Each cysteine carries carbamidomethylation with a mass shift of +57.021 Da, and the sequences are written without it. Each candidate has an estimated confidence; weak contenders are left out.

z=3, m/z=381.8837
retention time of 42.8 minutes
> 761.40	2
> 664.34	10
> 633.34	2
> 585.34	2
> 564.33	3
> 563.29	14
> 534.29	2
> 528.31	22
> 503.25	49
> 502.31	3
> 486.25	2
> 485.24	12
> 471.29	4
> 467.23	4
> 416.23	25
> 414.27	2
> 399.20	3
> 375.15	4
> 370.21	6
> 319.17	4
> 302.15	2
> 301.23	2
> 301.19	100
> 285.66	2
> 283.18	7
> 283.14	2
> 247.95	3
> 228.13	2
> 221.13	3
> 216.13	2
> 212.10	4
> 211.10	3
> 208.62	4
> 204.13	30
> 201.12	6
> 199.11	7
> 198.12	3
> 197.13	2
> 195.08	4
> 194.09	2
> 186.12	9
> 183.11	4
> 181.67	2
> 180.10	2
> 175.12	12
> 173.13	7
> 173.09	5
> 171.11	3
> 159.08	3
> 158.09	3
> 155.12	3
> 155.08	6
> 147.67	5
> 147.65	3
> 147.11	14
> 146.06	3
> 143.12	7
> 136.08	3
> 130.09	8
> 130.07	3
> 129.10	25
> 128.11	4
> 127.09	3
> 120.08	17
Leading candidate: KSATDIGGLPGK
Assignment confidence: low, 50%
Not ruled out: KSATDLGGLPGK (low, 50%)
The sequence fits with Ile and with Leu.
Matched peaks for the leading candidate:
147.11  y1
204.13  y2
301.19  y3
414.27  y4
471.29  y5
528.31  y6
216.13  b2
503.25  b5
129.10  y1-H2O
130.09  y1-NH3
186.12  y2-H2O
283.18  y3-H2O
198.12  b2-H2O
199.11  b2-NH3
370.21  b4-H2O
485.24  b5-H2O
127.09  internal PG-CO
143.12  internal IG-CO
155.08  internal PG
159.08  internal SA
171.11  internal IG
173.09  internal AT
228.13  internal IGG
375.15  internal SATD

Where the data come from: The sample is from Mycobacterium tuberculosis H37Rv. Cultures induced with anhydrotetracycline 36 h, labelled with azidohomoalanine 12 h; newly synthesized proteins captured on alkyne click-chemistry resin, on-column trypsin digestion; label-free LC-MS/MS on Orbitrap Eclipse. The peptides come from proteins digested with trypsin. Source instrument: Orbitrap Eclipse.